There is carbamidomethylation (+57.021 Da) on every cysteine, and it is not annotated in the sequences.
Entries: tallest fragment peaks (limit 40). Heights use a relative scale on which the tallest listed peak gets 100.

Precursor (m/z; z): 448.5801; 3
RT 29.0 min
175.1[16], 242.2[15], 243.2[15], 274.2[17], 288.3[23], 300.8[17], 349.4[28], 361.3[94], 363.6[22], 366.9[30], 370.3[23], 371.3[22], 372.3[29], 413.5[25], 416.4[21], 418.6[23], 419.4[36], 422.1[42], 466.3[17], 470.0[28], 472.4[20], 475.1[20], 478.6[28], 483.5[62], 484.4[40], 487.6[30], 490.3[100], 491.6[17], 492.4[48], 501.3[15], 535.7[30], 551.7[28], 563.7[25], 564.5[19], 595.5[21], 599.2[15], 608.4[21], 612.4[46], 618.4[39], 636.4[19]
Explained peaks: 175.1 y1, 363.6 b6^2, 366.9 y7^2, 466.3 b4-H2O, 487.6 y9^2, 490.3 y5, 595.5 b5-NH3, 608.4 y11^2, 612.4 b5
Candidates, best first:
1. QEILKLENSGGR, 70%
2. QIQNQLEETLK, 10%
3. something else, 20%
More than one sequence is compatible with the scan.

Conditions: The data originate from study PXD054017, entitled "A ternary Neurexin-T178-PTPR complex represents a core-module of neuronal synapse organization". Species listed for the study: Mus musculus and Rattus norvegicus. The sample: material: brain membrane fraction; treatment: affinity purification with anti-NRX1A; method: Orbitrap Elite, CID top10. Digest: trypsin. The method of fragmentation was CID. Fragment masses are of low resolution, good to about 0.5 m/z.